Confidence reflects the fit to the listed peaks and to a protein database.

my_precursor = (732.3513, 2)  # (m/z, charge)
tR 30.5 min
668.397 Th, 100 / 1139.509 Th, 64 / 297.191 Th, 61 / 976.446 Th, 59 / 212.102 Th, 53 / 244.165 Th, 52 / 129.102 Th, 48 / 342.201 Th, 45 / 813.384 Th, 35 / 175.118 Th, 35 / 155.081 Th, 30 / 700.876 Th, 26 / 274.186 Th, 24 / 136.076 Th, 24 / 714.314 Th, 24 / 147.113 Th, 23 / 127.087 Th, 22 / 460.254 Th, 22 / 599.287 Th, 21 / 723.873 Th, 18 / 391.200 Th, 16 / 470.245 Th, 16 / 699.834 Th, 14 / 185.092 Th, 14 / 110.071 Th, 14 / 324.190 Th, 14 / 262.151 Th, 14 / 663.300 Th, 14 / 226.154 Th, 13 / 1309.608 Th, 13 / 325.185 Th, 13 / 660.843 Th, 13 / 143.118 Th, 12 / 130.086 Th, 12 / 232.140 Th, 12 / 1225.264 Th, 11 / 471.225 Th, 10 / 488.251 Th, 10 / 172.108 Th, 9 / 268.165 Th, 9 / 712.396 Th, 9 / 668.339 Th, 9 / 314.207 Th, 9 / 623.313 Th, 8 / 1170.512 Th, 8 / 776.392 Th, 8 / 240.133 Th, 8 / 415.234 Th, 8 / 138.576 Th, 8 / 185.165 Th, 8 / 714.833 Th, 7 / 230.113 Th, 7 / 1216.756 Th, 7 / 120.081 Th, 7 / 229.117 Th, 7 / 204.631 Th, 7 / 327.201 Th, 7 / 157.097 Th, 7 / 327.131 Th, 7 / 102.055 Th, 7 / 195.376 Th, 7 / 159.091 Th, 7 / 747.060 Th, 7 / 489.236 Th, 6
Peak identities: y1 +R (175.118), y4 +HGT (470.245), y5 +E (599.287), y6 +D (714.314), y7 +V (813.384), y8 +Y (976.446), y9 +Y (1139.509), y11 +GL (1309.608), b2 +GP (155.081), b3 +G (212.102), b4 +L (325.185), b5 +Y (488.251), b11-18 (1170.512), a2 (127.087), a4 (297.191), a5 (460.254), internal PGL (268.165), immonium E (102.055), immonium H (110.071), immonium Y (136.076)
Proposed sequence: GPGLYYVDEHGTR - secure
PTMs: none | Error: +2.7 ppm | Bonds covered: 9 of 12 | Taxon: Homo sapiens | Measured neutral mass: 1462.688 Da | Residues whose order the peaks leave open: G1-P2, H10-T12

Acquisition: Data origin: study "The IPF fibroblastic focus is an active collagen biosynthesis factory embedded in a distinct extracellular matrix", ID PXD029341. This one is from Homo sapiens. Conditions of this sample: material: lung tissue, laser capture microdissected; clinical group: non-fibrotic control. Digestion enzyme: trypsin. Tandem mass spectra were obtained on Q Exactive HF by means of HCD fragmentation.